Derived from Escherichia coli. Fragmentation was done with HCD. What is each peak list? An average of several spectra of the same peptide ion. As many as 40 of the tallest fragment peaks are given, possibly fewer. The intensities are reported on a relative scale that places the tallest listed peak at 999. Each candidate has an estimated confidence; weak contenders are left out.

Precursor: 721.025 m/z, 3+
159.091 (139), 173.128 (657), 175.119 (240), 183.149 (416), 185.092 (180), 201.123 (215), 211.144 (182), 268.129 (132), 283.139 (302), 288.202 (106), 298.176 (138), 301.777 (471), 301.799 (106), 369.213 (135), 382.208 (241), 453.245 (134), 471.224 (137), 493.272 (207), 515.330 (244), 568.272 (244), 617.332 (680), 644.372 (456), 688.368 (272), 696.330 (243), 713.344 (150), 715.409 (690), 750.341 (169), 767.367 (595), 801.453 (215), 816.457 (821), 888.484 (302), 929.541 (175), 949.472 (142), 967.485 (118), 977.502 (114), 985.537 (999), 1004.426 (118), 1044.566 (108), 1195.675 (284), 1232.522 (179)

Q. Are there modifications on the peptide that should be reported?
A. None.

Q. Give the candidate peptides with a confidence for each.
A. MPHSLFSTDTDLTAENLLR, 99%

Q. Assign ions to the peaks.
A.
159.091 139 unassigned
173.128 657 unassigned
175.119 240 y1
183.149 416 unassigned
185.092 180 unassigned
201.123 215 unassigned
211.144 182 unassigned
268.129 132 unassigned
283.139 302 unassigned
288.202 106 y2
298.176 138 unassigned
301.777 471 unassigned
301.799 106 unassigned
369.213 135 unassigned
382.208 241 unassigned
453.245 134 unassigned
471.224 137 unassigned
493.272 207 unassigned
515.330 244 y4
568.272 244 unassigned
617.332 680 unassigned
644.372 456 y5
688.368 272 unassigned
696.330 243 unassigned
713.344 150 b6
715.409 690 y6
750.341 169 b14-H2O^2
767.367 595 unassigned
801.453 215 unassigned
816.457 821 y7
888.484 302 unassigned
929.541 175 y8
949.472 142 unassigned
967.485 118 unassigned
977.502 114 unassigned
985.537 999 unassigned
1004.426 118 unassigned
1044.566 108 y9
1195.675 284 unassigned
1232.522 179 b11

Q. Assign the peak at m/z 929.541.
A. The peak at m/z 929.541 comes from y8, that is, the last 8 residues (LTAENLLR), charge 1+.